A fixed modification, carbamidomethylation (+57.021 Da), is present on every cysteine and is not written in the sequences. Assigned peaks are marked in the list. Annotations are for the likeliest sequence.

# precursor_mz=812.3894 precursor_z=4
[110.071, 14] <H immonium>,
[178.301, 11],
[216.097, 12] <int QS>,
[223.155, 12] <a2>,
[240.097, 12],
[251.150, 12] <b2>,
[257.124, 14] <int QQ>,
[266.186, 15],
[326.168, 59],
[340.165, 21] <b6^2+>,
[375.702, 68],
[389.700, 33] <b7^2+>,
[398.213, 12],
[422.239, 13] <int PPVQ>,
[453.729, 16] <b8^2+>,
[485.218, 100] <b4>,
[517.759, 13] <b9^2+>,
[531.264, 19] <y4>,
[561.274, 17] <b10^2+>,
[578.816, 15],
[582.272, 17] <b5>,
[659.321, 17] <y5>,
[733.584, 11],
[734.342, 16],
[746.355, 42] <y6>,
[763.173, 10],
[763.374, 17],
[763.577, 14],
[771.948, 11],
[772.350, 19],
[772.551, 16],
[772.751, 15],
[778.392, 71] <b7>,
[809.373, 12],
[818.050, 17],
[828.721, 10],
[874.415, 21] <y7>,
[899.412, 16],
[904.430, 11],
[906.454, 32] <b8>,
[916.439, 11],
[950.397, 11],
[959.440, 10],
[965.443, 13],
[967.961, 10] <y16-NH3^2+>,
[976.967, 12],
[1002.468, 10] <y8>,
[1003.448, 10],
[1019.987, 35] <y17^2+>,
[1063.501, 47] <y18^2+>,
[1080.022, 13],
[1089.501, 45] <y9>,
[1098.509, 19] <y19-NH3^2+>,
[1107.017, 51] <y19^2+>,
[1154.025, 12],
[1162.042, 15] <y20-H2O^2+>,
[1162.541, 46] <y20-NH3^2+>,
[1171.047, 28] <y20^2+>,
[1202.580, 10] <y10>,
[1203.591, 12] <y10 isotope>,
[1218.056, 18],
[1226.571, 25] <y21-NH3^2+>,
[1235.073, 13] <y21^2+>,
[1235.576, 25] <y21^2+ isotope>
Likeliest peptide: HISM[Oxidation]PPVQQSSSQQQDHLLSQQSQQNNR
Conf.: confident, 99%
Lower-ranked matches: n/a
Mods: oxidation on M4
Molecular formula: C131H212N46O49S
Monoisotopic mass: 3245.5232 Da
Backbone bonds with an ion: 16 of 27
Source protein: Transcriptional corepressor LEUNIG_HOMOLOG (LUH, O48847)
Position in protein: 348-375
Protein's organism: Arabidopsis thaliana
Order not fixed by the main ion series: H1-I2, S3-M4, S12-L18, Q25-R28

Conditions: In terms of species, the sample is from Arabidopsis thaliana. Conditions of this sample: material: aerial parts; treatment: wind 4 m/s for 5 min; genotype: MKK2-TurboID transgenic. Source instrument: Orbitrap Fusion Lumos.